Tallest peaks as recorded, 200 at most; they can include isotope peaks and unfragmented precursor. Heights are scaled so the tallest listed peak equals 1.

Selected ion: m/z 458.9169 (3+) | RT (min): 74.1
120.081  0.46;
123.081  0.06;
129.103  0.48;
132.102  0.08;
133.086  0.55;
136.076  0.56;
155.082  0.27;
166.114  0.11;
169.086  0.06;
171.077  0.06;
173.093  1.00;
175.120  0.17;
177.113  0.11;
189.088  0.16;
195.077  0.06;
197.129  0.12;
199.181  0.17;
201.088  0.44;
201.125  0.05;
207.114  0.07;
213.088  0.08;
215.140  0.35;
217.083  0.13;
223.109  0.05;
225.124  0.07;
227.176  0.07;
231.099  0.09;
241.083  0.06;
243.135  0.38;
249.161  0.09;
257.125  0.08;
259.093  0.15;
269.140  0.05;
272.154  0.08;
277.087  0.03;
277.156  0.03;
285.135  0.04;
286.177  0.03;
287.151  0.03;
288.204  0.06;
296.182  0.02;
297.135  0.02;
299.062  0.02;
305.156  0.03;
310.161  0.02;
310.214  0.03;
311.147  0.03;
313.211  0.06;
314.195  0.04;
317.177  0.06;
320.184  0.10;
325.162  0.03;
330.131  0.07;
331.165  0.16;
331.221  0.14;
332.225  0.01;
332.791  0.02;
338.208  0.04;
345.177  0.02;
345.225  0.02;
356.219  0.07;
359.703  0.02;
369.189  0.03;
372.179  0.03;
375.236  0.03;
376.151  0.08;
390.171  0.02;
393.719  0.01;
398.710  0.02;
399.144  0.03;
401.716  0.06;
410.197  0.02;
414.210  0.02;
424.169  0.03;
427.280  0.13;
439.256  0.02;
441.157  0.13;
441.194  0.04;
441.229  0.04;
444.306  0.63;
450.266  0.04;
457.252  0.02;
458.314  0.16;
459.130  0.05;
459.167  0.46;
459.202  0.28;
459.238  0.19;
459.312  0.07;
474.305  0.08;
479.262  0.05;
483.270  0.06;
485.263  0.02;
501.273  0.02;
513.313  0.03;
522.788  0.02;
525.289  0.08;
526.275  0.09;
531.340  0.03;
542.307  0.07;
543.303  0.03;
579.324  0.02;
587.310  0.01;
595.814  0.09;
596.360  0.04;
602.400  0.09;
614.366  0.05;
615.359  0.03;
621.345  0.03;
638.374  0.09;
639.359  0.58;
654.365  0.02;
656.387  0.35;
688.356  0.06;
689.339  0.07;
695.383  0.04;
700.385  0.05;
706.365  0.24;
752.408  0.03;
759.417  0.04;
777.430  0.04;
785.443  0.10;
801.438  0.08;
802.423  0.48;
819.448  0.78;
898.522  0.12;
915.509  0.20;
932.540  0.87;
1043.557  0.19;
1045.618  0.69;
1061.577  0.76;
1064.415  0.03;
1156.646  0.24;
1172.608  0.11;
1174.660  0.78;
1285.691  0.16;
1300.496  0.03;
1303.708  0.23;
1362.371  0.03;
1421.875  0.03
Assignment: AEELIYPDRRL (prob. 99%)
Mods: none
Calculated monoisotopic mass: 1373.7303 Da
Precursor error: -1.0 ppm
Intensity explained: 56%
From protein: Procollagen-lysine,2-oxoglutarate 5-dioxygenase 1 (PLOD1, Q02809)
Residues: 128-138
Species: Homo sapiens
Precursor neutral mass: 1373.729 Da
Residues whose order the peaks leave open: P7-D8
Fragment matches: 132.102 [y1]; 136.076 [Y immonium]; 173.093 [a2]; 199.181 [LI-CO internal]; 201.088 [b2]; 213.088 [PD internal]; 215.140 [EL-CO internal]; 225.124 [EL-H2O internal]; 227.176 [LI internal]; 231.099 [EE-CO internal]; 241.083 [EE-H2O internal]; 243.135 [EL internal]; 249.161 [IY-CO internal]; 259.093 [EE internal]; 277.156 [IY internal]; 288.204 [y2]; 313.211 [RR internal]; 320.184 [y5-NH3++]; 330.131 [b3]; 338.208 [ELI-H2O internal]; 356.219 [ELI internal]; 369.189 [PDR internal]; 372.179 [EEL internal]; 376.151 [YPD internal]; 401.716 [y6-NH3++]; 427.280 [y3-NH3]; 444.306 [y3]; 485.263 [EELI internal]; 525.289 [PDRR internal]; 542.307 [y4-NH3]; 579.324 [y9-NH3++]; 638.374 [y5-H2O]; 639.359 [y5-NH3]; 656.387 [y5]; 801.438 [y6-H2O]; 802.423 [y6-NH3]; 819.448 [y6]; 915.509 [y7-NH3]; 932.540 [y7]; 1045.618 [y8]; 1156.646 [y9-H2O]; 1174.660 [y9]; 1285.691 [y10-H2O]; 1303.708 [y10]

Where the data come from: The material is from Homo sapiens. The sample: material: lung tumor tissue; clinical group: non-small cell lung carcinoma; extract: MHC class I immunoprecipitation (W6/32), eluted peptides. These peptides were analyzed without prior protease digestion. Note that the instrument was orbitrap.